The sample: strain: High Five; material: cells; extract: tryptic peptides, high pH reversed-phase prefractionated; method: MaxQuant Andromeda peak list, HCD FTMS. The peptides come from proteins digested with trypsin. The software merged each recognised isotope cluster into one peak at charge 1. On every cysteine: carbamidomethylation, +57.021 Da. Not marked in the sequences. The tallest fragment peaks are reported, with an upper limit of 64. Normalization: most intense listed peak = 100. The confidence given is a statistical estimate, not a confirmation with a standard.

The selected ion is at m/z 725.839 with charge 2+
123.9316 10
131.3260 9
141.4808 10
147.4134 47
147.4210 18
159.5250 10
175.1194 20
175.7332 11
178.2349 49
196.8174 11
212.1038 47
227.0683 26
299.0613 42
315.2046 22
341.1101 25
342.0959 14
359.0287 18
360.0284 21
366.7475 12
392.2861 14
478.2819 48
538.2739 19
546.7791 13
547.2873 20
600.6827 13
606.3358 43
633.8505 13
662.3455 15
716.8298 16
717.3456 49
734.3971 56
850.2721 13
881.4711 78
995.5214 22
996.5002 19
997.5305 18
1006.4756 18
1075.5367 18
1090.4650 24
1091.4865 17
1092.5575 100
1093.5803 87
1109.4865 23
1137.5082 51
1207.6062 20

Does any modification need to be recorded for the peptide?
None to report.

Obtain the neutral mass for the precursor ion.
1449.663 Da, where the mass equals 2 times (m/z − 1.00728).

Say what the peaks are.
175.1194 y1, 478.2819 y4, 606.3358 y5, 734.3971 y6, 881.4711 y7, 995.5214 y8, 1092.5575 y9, 546.7791 y9^2+, 1207.6062 y10, 1075.5367 y9-NH3, 538.2739 y9-NH3^2+, 227.0683 b2-NH3, 341.1101 b3-H2O, 342.0959 b3-NH3, 716.8298 prec-H2O^2+, 212.1038 int(PN)

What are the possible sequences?
QDDPNFQQGFVR [99%]

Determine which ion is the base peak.
The signal at m/z 1092.5575 corresponds to y9, namely the last 9 residues (PNFQQGFVR), charge 1+.

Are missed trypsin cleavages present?
It has none.